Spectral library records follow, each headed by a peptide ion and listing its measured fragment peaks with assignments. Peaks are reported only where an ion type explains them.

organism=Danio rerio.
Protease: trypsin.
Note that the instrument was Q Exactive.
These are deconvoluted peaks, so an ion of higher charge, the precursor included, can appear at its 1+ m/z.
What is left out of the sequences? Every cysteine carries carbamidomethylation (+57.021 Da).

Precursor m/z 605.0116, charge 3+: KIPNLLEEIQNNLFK
101.07	11	imm Q
102.06	16	imm E
120.08	100	imm F
129.10	43	y1-H2O
130.09	11	y1-NH3
147.11	21	y1
183.15	5	int IP-CO
200.14	6	int NL-CO
211.14	4	int IP
212.10	16	int PN
228.13	4	int NL
229.09	5	int NN
242.15	4	int IQ
242.19	6	b2
259.09	4	int EE
294.18	17	y2
325.19	27	int IPN
342.18	3	int NNL
357.15	3	int QNN
407.26	5	y3
438.27	12	int IPNL
453.28	9	b4
470.23	4	int IQNN
521.31	4	y4
538.37	4	a5
549.34	8	b5-NH3
566.37	17	b5
567.31	3	int PNLLE
635.35	19	y5
679.45	3	b6
746.38	17	y6-NH3
763.41	33	y6
808.49	6	b7
876.49	10	y7
937.54	21	b8
1005.53	9	y8
1134.58	11	y9
Reliability: very strong